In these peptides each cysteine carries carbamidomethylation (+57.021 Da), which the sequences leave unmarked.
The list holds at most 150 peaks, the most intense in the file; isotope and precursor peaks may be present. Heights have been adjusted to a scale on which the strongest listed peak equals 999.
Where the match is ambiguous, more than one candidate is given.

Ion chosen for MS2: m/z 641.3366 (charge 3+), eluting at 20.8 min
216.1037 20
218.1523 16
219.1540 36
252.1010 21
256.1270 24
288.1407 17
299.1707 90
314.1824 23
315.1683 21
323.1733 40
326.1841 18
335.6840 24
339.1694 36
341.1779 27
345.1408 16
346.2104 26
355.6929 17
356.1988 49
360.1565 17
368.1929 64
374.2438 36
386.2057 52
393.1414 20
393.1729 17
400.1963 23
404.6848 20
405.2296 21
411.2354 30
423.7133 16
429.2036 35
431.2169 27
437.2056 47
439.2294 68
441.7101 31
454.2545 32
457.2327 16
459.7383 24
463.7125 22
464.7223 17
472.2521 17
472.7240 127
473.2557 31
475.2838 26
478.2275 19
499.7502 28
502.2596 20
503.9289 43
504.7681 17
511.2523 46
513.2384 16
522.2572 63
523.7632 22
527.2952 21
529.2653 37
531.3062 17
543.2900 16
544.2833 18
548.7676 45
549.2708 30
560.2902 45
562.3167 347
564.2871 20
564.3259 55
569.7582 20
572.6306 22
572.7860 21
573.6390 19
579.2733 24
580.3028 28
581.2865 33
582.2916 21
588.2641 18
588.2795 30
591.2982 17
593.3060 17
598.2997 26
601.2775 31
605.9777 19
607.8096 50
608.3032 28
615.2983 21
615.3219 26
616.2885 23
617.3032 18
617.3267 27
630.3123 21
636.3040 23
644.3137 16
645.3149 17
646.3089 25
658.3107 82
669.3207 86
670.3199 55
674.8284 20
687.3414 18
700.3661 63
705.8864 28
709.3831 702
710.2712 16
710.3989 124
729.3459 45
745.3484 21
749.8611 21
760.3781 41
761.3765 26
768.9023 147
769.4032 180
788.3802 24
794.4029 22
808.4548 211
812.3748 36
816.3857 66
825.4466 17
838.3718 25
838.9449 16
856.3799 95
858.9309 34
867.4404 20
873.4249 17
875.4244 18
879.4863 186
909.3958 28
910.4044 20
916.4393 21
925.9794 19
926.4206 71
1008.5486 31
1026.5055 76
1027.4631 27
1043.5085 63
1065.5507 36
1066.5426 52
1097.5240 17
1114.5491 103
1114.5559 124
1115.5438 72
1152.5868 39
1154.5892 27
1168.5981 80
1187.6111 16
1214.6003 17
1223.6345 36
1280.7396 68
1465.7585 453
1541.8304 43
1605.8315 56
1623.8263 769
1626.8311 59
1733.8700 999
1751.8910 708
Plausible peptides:
  AVQSAGGKASGEAVFSTGVAK	0.99
Modifications: none | Calculated mass: 1920.9905 Da | Mass error: -1.3 ppm | Explained intensity: 62% | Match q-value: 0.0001 | Protein match: TonB-dependent receptor (CCNA_03248, A0A0H3CB68) | Protein positions: 35-55 | Protein's organism: Caulobacter vibrioides | Measured neutral mass: 1920.988 Da | Order not shown by the fragments: G6-K8, G18-V19, A20-K21
Ions assigned: 218.1523 = y(2) | 374.2438 = y(4) | 475.2838 = y(5) | 562.3167 = y(6) | 709.3831 = y(7) | 808.4548 = y(8) | 879.4863 = y(9) | 1008.5486 = y(10) | 504.7681 = y(10)²⁺ | 1065.5507 = y(11) | 1152.5868 = y(12) | 1223.6345 = y(13) | 1465.7585 = y(16) | 768.9023 = y(17)²⁺ | 1623.8263 = y(18) | 1751.8910 = y(19) | 925.9794 = y(20)²⁺ | 299.1707 = b(3) | 386.2057 = b(4) | 457.2327 = b(5) | 1043.5085 = b(12) | 522.2572 = b(12)²⁺ | 1114.5491 = b(13) | 760.3781 = y(17)-NH3²⁺ | 1605.8315 = y(18)-H2O | 1733.8700 = y(19)-H2O | 867.4404 = y(19)-H2O²⁺ | 368.1929 = b(4)-H2O | 439.2294 = b(5)-H2O | 1097.5240 = b(13)-NH3 | 548.7676 = b(13)-H2O²⁺ | 598.2997 = b(14)-H2O²⁺ | 314.1824 = int(AGGK) | 315.1683 = int(VQS) | 345.1408 = int(ASGE) | 393.1729 = int(FSTG) | 549.2708 = b(13)-H2O²⁺ isotope | 769.4032 = y(17)²⁺ isotope | 1115.5438 = b(13) isotope

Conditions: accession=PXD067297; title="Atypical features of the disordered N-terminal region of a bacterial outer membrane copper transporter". The sample material stems from Caulobacter vibrioides NA1000. Sample conditions: strain: NA1000; medium: PYE. Proteolytic enzyme: trypsin. What were the spectra measured on? timsTOF Pro.